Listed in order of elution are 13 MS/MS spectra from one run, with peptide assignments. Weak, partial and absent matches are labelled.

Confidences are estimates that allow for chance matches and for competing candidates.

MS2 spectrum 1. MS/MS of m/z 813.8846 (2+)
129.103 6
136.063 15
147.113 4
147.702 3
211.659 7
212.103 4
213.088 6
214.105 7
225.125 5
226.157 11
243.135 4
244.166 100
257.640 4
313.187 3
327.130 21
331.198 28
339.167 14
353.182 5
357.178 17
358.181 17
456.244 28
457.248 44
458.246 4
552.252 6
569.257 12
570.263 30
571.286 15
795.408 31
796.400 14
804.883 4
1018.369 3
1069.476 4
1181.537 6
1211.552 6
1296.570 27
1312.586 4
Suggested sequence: AAATTAAASAEKDDPSK + a sodium ion in place of a proton (+21.982 Da) (site open), 40%; else other, 60%
Marked peaks:
129.103 6 y1-H2O
136.063 15 ?
147.113 4 y1
147.702 3 ?
211.659 7 ?
212.103 4 ?
213.088 6 ?
214.105 7 ?
225.125 5 ?
226.157 11 ?
243.135 4 ?
244.166 100 ?
257.640 4 ?
313.187 3 y3-H2O
327.130 21 ?
331.198 28 y3
339.167 14 ?
353.182 5 ?
357.178 17 ?
358.181 17 ?
456.244 28 ?
457.248 44 ?
458.246 4 ?
552.252 6 ?
569.257 12 ?
570.263 30 ?
571.286 15 ?
795.408 31 ?
796.400 14 ?
804.883 4 p-H2O²⁺
1018.369 3 ?
1069.476 4 y10
1181.537 6 b13
1211.552 6 y12
1296.570 27 b14
1312.586 4 ?

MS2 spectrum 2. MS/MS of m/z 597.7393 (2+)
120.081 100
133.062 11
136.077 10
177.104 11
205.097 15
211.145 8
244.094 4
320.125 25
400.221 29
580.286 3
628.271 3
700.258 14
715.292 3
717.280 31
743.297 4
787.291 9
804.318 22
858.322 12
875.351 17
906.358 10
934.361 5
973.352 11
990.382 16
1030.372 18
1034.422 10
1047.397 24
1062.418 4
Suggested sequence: none found

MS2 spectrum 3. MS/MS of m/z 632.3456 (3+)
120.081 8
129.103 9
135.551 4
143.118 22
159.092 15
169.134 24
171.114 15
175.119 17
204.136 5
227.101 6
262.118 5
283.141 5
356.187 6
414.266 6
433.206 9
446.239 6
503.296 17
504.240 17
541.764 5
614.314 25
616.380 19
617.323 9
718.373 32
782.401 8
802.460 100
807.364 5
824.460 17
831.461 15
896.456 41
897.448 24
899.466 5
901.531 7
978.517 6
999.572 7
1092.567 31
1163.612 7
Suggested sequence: KIEQDPANPVWLQTVR via the M+1 peak, 99%
Formula: C85H136N24O25; Taxon: Brucella abortus; Order not shown by the fragments: K1-D5, Q13-V15
Marked peaks:
120.081 8 ?
129.103 9 ?
135.551 4 ?
143.118 22 ?
159.092 15 imm(W)
169.134 24 ?
171.114 15 ?
175.119 17 y1
204.136 5 ?
227.101 6 ?
262.118 5 ?
283.141 5 int PAN
356.187 6 b6²⁺
414.266 6 ?
433.206 9 ?
446.239 6 ?
503.296 17 y4
504.240 17 ?
541.764 5 ?
614.314 25 b5
616.380 19 y5
617.323 9 ?
718.373 32 ?
782.401 8 b7
802.460 100 y6
807.364 5 ?
824.460 17 ?
831.461 15 ?
896.456 41 b8
897.448 24 ?
899.466 5 ?
901.531 7 y7
978.517 6 ?
999.572 7 ?
1092.567 31 b10
1163.612 7 ?

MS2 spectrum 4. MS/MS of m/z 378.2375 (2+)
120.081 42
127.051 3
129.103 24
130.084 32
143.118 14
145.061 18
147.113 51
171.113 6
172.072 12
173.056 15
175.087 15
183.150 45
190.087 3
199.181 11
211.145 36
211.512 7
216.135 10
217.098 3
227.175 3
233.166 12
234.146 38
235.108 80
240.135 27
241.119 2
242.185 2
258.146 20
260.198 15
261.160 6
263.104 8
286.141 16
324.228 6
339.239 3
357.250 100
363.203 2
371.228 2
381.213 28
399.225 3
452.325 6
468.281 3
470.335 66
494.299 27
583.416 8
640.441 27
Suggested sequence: N(deam)GILPIK, 85%; else N(deam)GLLPIK, 15%
Formula: C35H62N8O10; Order not shown by the fragments: none
Marked peaks under the best match:
120.081 42 ?
127.051 3 ?
129.103 24 y1-H2O
130.084 32 y1-NH3
143.118 14 int GI-CO
145.061 18 a2
147.113 51 y1
171.113 6 int GI
172.072 12 ?
173.056 15 b2
175.087 15 ?
183.150 45 int LP-CO
190.087 3 ?
199.181 11 int IL-CO
211.145 36 int LP
211.512 7 ?
216.135 10 ?
217.098 3 ?
227.175 3 int IL
233.166 12 ?
234.146 38 ?
235.108 80 ?
240.135 27 ?
241.119 2 ?
242.185 2 y2-H2O
258.146 20 a3
260.198 15 y2
261.160 6 ?
263.104 8 ?
286.141 16 b3
324.228 6 int ILP
339.239 3 y3-H2O
357.250 100 y3
363.203 2 ?
371.228 2 a4
381.213 28 b4-H2O
399.225 3 b4
452.325 6 y4-H2O
468.281 3 ?
470.335 66 y4
494.299 27 ?
583.416 8 y5
640.441 27 y6

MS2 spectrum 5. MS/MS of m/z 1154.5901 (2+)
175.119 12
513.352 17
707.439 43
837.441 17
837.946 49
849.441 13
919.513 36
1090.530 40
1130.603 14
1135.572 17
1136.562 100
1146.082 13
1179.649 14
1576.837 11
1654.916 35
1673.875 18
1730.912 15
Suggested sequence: GPQFFGPPGFDQLPDGHPLKR via the M+1 peak, 90%
Formula: C108H155N29O28; Taxon: Brucella abortus; Order not shown by the fragments: G1-F5, P8-L13, P14-D15, G16-H17, P18-K20
Marked peaks:
175.119 12 y1
513.352 17 y4
707.439 43 y6
837.441 17 y15²⁺
837.946 49 y15²⁺ isotope
849.441 13 ?
919.513 36 y8
1090.530 40 ?
1130.603 14 ?
1135.572 17 ?
1136.562 100 ?
1146.082 13 ?
1179.649 14 ?
1576.837 11 y14
1654.916 35 ?
1673.875 18 y15
1730.912 15 y16

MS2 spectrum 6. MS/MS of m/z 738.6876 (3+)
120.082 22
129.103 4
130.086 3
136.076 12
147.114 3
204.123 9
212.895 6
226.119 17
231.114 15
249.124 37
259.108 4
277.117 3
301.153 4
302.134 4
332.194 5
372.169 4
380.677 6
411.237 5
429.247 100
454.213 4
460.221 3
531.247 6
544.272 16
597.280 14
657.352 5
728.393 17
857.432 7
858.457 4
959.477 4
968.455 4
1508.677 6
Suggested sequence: EFPQYAHYFATEAIDPGAGK via the M+2 peak, 90%
Formula: C103H142N24O31; Taxon: Brucella abortus; Order not shown by the fragments: E1-F2, P3-T11, G17-G19
Marked peaks:
120.082 22 imm(F)
129.103 4 y1-H2O
130.086 3 y1-NH3
136.076 12 imm(Y)
147.114 3 y1
204.123 9 ?
212.895 6 ?
226.119 17 int PQ
231.114 15 ?
249.124 37 a2
259.108 4 b2-H2O
277.117 3 b2
301.153 4 ?
302.134 4 int ATE
332.194 5 y4
372.169 4 int YAH
380.677 6 ?
411.237 5 ?
429.247 100 y5
454.213 4 ?
460.221 3 int PQYA
531.247 6 ?
544.272 16 y6
597.280 14 int PQYAH
657.352 5 y7
728.393 17 y8
857.432 7 y9
858.457 4 ?
959.477 4 y18-H2O²⁺
968.455 4 y18²⁺
1508.677 6 ?

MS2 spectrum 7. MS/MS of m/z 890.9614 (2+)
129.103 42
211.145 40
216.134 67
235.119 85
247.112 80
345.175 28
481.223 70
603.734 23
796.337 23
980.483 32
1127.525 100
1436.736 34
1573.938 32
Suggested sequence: SKEPIVFLAWEPHPM, 99%
Formula: C85H125N19O21S; Taxon: Brucella abortus; Order not shown by the fragments: S1-K2, P4-V6, L8-A9, W10-E11, P12-H13, P14-M15
Marked peaks:
129.103 42 ?
211.145 40 int PI
216.134 67 b2
235.119 85 int PH
247.112 80 y2
345.175 28 b3
481.223 70 y4
603.734 23 ?
796.337 23 y6
980.483 32 y8
1127.525 100 y9
1436.736 34 y12
1573.938 32 ?

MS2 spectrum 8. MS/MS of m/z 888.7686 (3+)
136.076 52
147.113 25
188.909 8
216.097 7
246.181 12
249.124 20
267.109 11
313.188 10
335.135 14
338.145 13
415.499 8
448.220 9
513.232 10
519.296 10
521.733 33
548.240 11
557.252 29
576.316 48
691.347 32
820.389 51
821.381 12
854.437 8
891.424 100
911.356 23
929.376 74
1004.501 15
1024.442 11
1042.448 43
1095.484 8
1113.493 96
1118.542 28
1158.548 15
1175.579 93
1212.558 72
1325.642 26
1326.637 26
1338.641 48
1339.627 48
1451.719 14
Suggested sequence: EHAFSQDGGLAVLYGNLAEDGC(cam)IVK via the M+1 peak, 99%
Formula: C116H179N31O39S; Taxon: Brucella abortus; Order not shown by the fragments: E1-H2, F4-G9, C22-I23
Marked peaks:
136.076 52 imm(Y)
147.113 25 y1
188.909 8 ?
216.097 7 int SQ
246.181 12 y2
249.124 20 ?
267.109 11 b2
313.188 10 ?
335.135 14 int YGN
338.145 13 b3
415.499 8 ?
448.220 9 int LYGN
513.232 10 ?
519.296 10 y4
521.733 33 b10²⁺
548.240 11 b11-H2O²⁺
557.252 29 b11²⁺
576.316 48 y5
691.347 32 y6
820.389 51 y7
821.381 12 b16-H2O²⁺
854.437 8 ?
891.424 100 y8
911.356 23 b9-H2O
929.376 74 b9
1004.501 15 y9
1024.442 11 b10-H2O
1042.448 43 b10
1095.484 8 b11-H2O
1113.493 96 b11
1118.542 28 y10
1158.548 15 y11-NH3
1175.579 93 y11
1212.558 72 b12
1325.642 26 b13
1326.637 26 b13 isotope
1338.641 48 y12
1339.627 48 ?
1451.719 14 y13

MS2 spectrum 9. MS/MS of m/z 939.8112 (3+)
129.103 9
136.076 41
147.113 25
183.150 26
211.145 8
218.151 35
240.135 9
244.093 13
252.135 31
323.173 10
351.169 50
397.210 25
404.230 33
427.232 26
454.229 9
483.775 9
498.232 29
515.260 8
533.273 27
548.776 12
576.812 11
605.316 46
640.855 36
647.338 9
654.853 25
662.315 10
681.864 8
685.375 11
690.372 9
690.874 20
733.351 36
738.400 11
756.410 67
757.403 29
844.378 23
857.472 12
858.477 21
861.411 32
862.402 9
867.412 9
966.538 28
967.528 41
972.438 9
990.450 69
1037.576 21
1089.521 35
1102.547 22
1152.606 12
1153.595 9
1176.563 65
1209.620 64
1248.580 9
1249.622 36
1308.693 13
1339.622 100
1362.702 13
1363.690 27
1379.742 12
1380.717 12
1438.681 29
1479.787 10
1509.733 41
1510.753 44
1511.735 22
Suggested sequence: LLHTYGAPIAN(deam)GVAVYSVEQAEEWAK, 98%
Formula: C129H193N31O40; Taxon: Brucella abortus; Order not shown by the fragments: L1-G6
Marked peaks:
129.103 9 y1-H2O
136.076 41 imm(Y)
147.113 25 y1
183.150 26 int PI-CO
211.145 8 int PI
218.151 35 y2
240.135 9 ?
244.093 13 int AN(deam)G
252.135 31 ?
323.173 10 ?
351.169 50 ?
397.210 25 int PIAN(deam)
404.230 33 y3
427.232 26 b8²⁺
454.229 9 int PIAN(deam)G
483.775 9 b9²⁺
498.232 29 ?
515.260 8 y4-H2O
533.273 27 y4
548.776 12 ?
576.812 11 b11²⁺
605.316 46 b12²⁺
640.855 36 ?
647.338 9 ?
654.853 25 b13²⁺
662.315 10 y5
681.864 8 b14-NH3²⁺
685.375 11 b6
690.372 9 b14²⁺
690.874 20 ?
733.351 36 y6
738.400 11 b7-H2O
756.410 67 b7
757.403 29 ?
844.378 23 y7-NH3
857.472 12 ?
858.477 21 ?
861.411 32 y7
862.402 9 ?
867.412 9 ?
966.538 28 b9
967.528 41 ?
972.438 9 y8-H2O
990.450 69 y8
1037.576 21 b10
1089.521 35 y9
1102.547 22 ?
1152.606 12 b11
1153.595 9 ?
1176.563 65 y10
1209.620 64 b12
1248.580 9 ?
1249.622 36 ?
1308.693 13 b13
1339.622 100 y11
1362.702 13 b14-NH3
1363.690 27 ?
1379.742 12 b14
1380.717 12 ?
1438.681 29 y12
1479.787 10 ?
1509.733 41 y13
1510.753 44 ?
1511.735 22 ?

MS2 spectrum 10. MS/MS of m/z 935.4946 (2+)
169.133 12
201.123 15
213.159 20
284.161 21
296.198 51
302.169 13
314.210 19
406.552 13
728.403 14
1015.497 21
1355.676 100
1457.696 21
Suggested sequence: VLTVTPGWSEAYGLFTK via the M+1 peak, 90%
Formula: C89H133N19O25; Taxon: Brucella abortus; Order not shown by the fragments: V1-L2, V4-T5, P6-A11, Y12-K17
Marked peaks:
169.133 12 ?
201.123 15 int TV
213.159 20 b2
284.161 21 ?
296.198 51 b3-H2O
302.169 13 ?
314.210 19 b3
406.552 13 ?
728.403 14 y6
1015.497 21 ?
1355.676 100 y12
1457.696 21 ?

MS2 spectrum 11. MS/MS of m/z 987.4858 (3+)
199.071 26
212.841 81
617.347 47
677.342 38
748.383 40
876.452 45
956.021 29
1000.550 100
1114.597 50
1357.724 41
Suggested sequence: LGEYLGVEHVIAC(cam)AN(deam)GTDALQMPLMTR, 60%; else other, 40%
Marked peaks:
199.071 26 ?
212.841 81 ?
617.347 47 y5
677.342 38 ?
748.383 40 y6
876.452 45 y7
956.021 29 ?
1000.550 100 ?
1114.597 50 ?
1357.724 41 ?

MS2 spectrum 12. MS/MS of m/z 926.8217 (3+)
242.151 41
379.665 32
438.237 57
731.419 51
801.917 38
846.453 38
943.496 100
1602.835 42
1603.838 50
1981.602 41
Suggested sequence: LQSVATALFASSPFTEGKPN(deam)GLLSWR, 60%; else other, 40%
Marked peaks:
242.151 41 b2
379.665 32 ?
438.237 57 ?
731.419 51 y6
801.917 38 y14²⁺
846.453 38 y7
943.496 100 y8
1602.835 42 y14
1603.838 50 y14 isotope
1981.602 41 ?

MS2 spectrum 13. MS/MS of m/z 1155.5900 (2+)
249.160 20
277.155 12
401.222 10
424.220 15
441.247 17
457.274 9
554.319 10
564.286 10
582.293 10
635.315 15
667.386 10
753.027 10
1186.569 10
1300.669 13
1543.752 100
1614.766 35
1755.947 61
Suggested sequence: YIFGTLAPASNYFGSTVEMLK via the M+1 peak, 90%
Formula: C108H161N23O31S; Taxon: Brucella abortus; Order not shown by the fragments: Y1-I2, G4-T5, P8-K21
Marked peaks:
249.160 20 a2
277.155 12 b2
401.222 10 ?
424.220 15 b3
441.247 17 ?
457.274 9 ?
554.319 10 ?
564.286 10 b5-H2O
582.293 10 b5
635.315 15 ?
667.386 10 ?
753.027 10 ?
1186.569 10 ?
1300.669 13 ?
1543.752 100 y14
1614.766 35 y15
1755.947 61 ?

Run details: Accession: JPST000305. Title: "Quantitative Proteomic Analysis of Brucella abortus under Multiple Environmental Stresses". Sampled organism(s): Brucella abortus. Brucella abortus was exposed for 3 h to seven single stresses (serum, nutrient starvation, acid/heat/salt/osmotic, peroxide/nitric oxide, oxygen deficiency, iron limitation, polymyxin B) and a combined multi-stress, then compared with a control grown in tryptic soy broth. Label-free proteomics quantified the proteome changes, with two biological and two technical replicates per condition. Experimental condition: strain: 104-M; material: cells. Digestion: trypsin. The instrument in this experiment was Q Exactive.